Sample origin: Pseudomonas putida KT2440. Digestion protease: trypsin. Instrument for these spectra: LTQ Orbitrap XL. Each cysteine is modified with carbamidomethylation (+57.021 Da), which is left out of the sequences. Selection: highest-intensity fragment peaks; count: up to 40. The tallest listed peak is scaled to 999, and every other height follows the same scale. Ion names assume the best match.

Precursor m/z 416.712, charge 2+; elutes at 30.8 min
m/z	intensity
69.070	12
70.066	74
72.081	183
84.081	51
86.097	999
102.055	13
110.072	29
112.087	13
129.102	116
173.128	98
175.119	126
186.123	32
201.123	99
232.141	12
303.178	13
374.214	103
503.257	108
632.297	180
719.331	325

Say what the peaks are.
86.10 → imm(L/I)
719.33 → y7+
632.30 → y6+
175.12 → y1+
503.26 → y5+
374.21 → y4+
201.12 → b2+
173.13 → a2+
102.06 → imm(E)
112.09 → imm(R-NH3)
303.18 → y3+
232.14 → y2+

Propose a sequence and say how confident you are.
1. ISEEAAGR: 99%

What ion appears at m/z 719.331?
The peak at m/z 719.331 belongs to y7+, i.e. the last 7 residues (SEEAAGR), charge 1+.